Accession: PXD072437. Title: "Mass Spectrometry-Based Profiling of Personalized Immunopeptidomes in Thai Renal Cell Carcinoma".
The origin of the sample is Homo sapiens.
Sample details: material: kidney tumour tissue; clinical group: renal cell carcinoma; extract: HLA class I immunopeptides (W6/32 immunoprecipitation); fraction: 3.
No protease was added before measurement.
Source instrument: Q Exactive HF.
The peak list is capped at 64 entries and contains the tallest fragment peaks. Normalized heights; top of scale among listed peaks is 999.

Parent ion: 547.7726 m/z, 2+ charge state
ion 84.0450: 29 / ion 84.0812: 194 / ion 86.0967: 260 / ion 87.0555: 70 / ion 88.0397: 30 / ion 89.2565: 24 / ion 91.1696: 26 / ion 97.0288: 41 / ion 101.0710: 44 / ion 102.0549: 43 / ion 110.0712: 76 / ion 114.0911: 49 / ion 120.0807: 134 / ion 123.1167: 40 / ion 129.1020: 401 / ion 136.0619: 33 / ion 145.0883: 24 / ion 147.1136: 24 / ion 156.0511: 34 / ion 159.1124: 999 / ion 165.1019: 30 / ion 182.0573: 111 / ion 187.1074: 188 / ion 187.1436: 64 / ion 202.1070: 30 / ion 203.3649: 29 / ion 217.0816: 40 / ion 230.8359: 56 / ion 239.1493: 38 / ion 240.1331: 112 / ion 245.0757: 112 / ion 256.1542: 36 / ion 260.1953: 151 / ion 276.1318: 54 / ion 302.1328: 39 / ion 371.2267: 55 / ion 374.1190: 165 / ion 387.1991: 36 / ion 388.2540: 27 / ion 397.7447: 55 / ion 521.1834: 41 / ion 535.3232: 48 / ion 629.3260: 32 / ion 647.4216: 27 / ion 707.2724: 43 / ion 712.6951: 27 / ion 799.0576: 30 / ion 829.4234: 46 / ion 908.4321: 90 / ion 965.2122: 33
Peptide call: SVDEEFQKL
Certainty: 0.99
Mods: none
Monoisotopic mass: 1093.5292 Da
Error: +1.4 ppm
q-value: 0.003
Protein match: Transcription initiation factor IIE subunit beta (GTF2E2, P29084)
Location: 211-219
Order not fixed by the main ion series: S1-V2, K8-L9
Peak annotations:
159.1124 → a2
86.0967 → imm. L/I
84.0812 → imm. K-17
187.1074 → b2
374.1190 → int(DEE)
260.1953 → y2
120.0807 → imm. F
245.0757 → int(DE)
908.4321 → y7
371.2267 → y3-17
276.1318 → int(FQ)
114.0911 → y1-18
535.3232 → y4
101.0710 → imm. Q
102.0549 → imm. E
521.1834 → int(DEEF)
217.0816 → int(DE-28)
302.1328 → b3
88.0397 → imm. D
84.0450 → imm. E-18
388.2540 → y3